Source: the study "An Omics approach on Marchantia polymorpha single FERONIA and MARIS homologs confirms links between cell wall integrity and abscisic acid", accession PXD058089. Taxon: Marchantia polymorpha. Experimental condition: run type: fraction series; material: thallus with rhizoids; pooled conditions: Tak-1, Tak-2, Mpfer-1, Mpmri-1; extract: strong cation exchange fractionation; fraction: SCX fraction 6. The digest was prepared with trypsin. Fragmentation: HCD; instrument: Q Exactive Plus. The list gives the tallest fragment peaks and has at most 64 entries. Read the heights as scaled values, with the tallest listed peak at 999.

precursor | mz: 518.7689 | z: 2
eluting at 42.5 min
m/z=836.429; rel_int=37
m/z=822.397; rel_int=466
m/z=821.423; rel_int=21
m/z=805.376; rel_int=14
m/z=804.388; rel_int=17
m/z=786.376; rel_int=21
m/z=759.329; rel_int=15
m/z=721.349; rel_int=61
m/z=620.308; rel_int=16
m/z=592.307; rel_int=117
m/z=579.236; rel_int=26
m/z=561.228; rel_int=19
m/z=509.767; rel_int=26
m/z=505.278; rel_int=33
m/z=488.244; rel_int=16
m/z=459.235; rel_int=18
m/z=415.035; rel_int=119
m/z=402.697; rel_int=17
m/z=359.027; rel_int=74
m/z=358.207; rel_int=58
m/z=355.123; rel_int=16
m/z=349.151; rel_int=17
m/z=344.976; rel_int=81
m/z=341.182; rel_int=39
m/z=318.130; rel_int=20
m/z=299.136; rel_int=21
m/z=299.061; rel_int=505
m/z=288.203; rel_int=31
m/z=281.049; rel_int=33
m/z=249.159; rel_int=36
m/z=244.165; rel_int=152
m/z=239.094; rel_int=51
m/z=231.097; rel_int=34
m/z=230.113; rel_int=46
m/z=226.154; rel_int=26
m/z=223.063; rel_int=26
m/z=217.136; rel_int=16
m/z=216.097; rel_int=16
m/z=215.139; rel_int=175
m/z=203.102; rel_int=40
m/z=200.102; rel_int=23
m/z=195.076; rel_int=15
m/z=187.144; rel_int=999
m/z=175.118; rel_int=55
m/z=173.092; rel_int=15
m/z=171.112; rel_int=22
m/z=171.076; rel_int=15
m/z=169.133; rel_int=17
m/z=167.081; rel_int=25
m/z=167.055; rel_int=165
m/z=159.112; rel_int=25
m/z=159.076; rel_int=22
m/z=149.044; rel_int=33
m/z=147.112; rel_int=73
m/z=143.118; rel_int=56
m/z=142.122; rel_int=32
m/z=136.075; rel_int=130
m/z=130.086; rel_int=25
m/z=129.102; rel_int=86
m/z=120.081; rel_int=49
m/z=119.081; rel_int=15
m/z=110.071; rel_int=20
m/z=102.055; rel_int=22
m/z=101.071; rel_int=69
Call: TITESFNPK - 99%
Calculated mass: 1035.5237 Da
Measured neutral mass: 1035.523 Da
Assigned peaks:
m/z=836.429; rel_int=37; assignment=?
m/z=822.397; rel_int=466; assignment=y7
m/z=821.423; rel_int=21; assignment=?
m/z=805.376; rel_int=14; assignment=y7-NH3
m/z=804.388; rel_int=17; assignment=y7-H2O
m/z=786.376; rel_int=21; assignment=?
m/z=759.329; rel_int=15; assignment=?
m/z=721.349; rel_int=61; assignment=y6
m/z=620.308; rel_int=16; assignment=?
m/z=592.307; rel_int=117; assignment=y5
m/z=579.236; rel_int=26; assignment=?
m/z=561.228; rel_int=19; assignment=?
m/z=509.767; rel_int=26; assignment=parent-H2O^2
m/z=505.278; rel_int=33; assignment=y4
m/z=488.244; rel_int=16; assignment=y4-NH3
m/z=459.235; rel_int=18; assignment=y8-H2O^2
m/z=415.035; rel_int=119; assignment=?
m/z=402.697; rel_int=17; assignment=y7-H2O^2
m/z=359.027; rel_int=74; assignment=?
m/z=358.207; rel_int=58; assignment=y3
m/z=355.123; rel_int=16; assignment=?
m/z=349.151; rel_int=17; assignment=int(SFN)
m/z=344.976; rel_int=81; assignment=?
m/z=341.182; rel_int=39; assignment=y3-NH3
m/z=318.130; rel_int=20; assignment=int(TES)
m/z=299.136; rel_int=21; assignment=?
m/z=299.061; rel_int=505; assignment=?
m/z=288.203; rel_int=31; assignment=?
m/z=281.049; rel_int=33; assignment=?
m/z=249.159; rel_int=36; assignment=?
m/z=244.165; rel_int=152; assignment=y2
m/z=239.094; rel_int=51; assignment=?
m/z=231.097; rel_int=34; assignment=int(TE)
m/z=230.113; rel_int=46; assignment=?
m/z=226.154; rel_int=26; assignment=y2-H2O
m/z=223.063; rel_int=26; assignment=?
m/z=217.136; rel_int=16; assignment=?
m/z=216.097; rel_int=16; assignment=?
m/z=215.139; rel_int=175; assignment=b2
m/z=203.102; rel_int=40; assignment=int(TE-CO)
m/z=200.102; rel_int=23; assignment=?
m/z=195.076; rel_int=15; assignment=?
m/z=187.144; rel_int=999; assignment=a2
m/z=175.118; rel_int=55; assignment=?
m/z=173.092; rel_int=15; assignment=?
m/z=171.112; rel_int=22; assignment=?
m/z=171.076; rel_int=15; assignment=?
m/z=169.133; rel_int=17; assignment=?
m/z=167.081; rel_int=25; assignment=?
m/z=167.055; rel_int=165; assignment=?
m/z=159.112; rel_int=25; assignment=?
m/z=159.076; rel_int=22; assignment=?
m/z=149.044; rel_int=33; assignment=?
m/z=147.112; rel_int=73; assignment=y1
m/z=143.118; rel_int=56; assignment=?
m/z=142.122; rel_int=32; assignment=?
m/z=136.075; rel_int=130; assignment=?
m/z=130.086; rel_int=25; assignment=y1-NH3
m/z=129.102; rel_int=86; assignment=y1-H2O
m/z=120.081; rel_int=49; assignment=immonium F
m/z=119.081; rel_int=15; assignment=?
m/z=110.071; rel_int=20; assignment=?
m/z=102.055; rel_int=22; assignment=immonium E
m/z=101.071; rel_int=69; assignment=?